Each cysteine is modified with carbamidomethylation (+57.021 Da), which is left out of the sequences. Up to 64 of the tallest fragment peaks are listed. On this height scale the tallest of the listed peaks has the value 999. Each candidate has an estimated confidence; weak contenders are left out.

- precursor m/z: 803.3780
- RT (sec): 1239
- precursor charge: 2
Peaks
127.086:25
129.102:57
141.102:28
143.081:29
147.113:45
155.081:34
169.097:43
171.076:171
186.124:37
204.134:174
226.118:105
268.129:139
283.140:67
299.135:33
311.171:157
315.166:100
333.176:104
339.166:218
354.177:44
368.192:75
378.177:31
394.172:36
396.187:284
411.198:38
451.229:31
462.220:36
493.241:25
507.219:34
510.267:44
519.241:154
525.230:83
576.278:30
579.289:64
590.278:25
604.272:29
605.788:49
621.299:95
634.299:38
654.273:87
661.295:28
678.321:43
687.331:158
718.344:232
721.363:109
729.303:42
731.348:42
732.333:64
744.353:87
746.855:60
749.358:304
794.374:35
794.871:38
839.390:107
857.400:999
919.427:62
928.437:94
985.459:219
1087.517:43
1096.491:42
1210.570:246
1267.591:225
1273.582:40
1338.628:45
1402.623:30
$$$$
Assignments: y_1 (147.113); y_2 (204.134); y_3 (333.176); y_4 (462.220); y_5 (519.241); y_9 (857.400); b_2 (155.081); b_9 (749.358); b_13 (1087.517); b_15 (1273.582); b_16 (1402.623); y_1-18 (129.102); y_2-18 (186.124); y_3-18 (315.166); y_9-18 (839.390); b_8-18 (634.299); b_9-18 (731.348); b_9-17 (732.333); a_2 (127.086); a_9 (721.363); precursor-18^2 (794.374); precursor-17^2 (794.871); AGP internal (226.118); GPQ internal (283.140); GPSG internal (299.135); PGPS internal (339.166); AGPQ internal (354.177); PGPSG internal (396.187); PPGPSG internal (493.241); PGPSGE internal (525.230)
Best match: PGSAGPQGPPGPSGEEGK
Reliability: 90%
Mods: none
Monoisotopic mass: 1604.7431 Da
Precursor error: -1.0 ppm
Explained intensity: 55%
Source protein: Collagen alpha-2(I) chain (COL1A2, P08123)
Organism: Homo sapiens
Peptide ends: one end was not made by the enzyme

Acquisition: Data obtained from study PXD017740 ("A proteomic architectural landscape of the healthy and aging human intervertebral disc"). Sample origin: Homo sapiens. Spatial proteomics of human lumbar intervertebral discs from a young and an aged cadaver, sampling 11 locations (outer and inner annulus fibrosus, nucleus pulposus and transition zone) across three disc levels to build a reference proteome and describe age-related changes. The sample: material: intervertebral disc; extract: 4M guanidine hydrochloride extract, tryptic peptides; fraction: high pH reversed-phase fraction 2. Proteins were subjected to digestion with trypsin. Spectra from Orbitrap Fusion Lumos, fragmentation method HCD.